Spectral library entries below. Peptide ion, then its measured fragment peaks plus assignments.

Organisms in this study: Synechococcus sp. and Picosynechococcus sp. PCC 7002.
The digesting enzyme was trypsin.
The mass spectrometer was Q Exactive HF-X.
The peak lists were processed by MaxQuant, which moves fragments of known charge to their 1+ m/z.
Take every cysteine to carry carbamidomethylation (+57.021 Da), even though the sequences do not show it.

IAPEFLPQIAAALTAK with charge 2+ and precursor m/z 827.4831
218.151(3) y2
226.118(18)
227.102(38)
246.181(3)
277.119(3)
295.139(6)
313.151(8)
339.203(7) int LPQ
341.144(4)
374.170(49) int PEF
394.207(8)
410.239(4) int PQIA
412.216(9)
432.281(4) y4
440.210(3)
459.258(16)
481.275(3) int PQIAA
487.254(16) int PEFL
492.296(3) y10++
497.308(4)
503.319(3) y5
525.303(5)
530.297(3) a5
552.310(7) int PQIAAA
558.290(6) b5
574.355(4) y6
645.392(6) y7
665.394(6)
758.476(3) y8
787.356(3)
886.432(5)
965.566(3) y10-H2O
983.583(100) y10
1096.660(13) y11
1131.599(21)
1243.748(9) y12
1244.708(9)
1372.779(3) y13
1430.783(7)
1469.818(4) y14
Confidence: very strong